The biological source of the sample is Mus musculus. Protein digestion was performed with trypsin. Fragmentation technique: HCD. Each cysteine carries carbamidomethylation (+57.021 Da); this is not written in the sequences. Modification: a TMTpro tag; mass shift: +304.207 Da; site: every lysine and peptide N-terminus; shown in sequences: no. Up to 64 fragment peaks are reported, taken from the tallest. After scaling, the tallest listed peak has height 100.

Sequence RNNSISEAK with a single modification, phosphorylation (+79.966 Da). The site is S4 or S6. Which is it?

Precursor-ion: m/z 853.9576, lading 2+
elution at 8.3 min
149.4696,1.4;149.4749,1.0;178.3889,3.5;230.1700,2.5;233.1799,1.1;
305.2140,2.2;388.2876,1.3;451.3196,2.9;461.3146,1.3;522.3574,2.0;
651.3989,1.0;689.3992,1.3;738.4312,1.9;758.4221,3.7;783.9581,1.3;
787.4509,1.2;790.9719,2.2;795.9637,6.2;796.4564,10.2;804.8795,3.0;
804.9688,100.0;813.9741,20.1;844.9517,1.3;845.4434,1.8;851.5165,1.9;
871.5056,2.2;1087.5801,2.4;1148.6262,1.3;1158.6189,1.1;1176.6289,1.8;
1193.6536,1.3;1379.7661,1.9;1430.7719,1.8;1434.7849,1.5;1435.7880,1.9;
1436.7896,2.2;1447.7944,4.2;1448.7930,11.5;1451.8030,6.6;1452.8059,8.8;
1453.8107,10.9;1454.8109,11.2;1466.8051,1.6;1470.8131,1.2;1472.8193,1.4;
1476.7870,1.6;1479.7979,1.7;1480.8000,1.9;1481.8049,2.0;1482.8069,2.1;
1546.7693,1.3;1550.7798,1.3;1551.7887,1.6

Take y4 at 738.4312 and y5 at 851.5165: this evidence fits S4 and not S6. The site is S4: RNNS(+79.97)ISEAK.

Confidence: 0.99
Assigned peaks:
804.9688: prec-H3PO4++
758.4221: b4-H3PO4
451.3196: y1
1087.5801: b7-H3PO4
871.5056: b5-H3PO4
305.2140: cleaved tag
522.3574: y2
851.5165: y5
738.4312: y4
845.4434: prec-NH3++
844.9517: prec-H2O++
1148.6262: y8-H3PO4
461.3146: b1
689.3992: b3
1158.6189: b8-H3PO4
651.3989: y3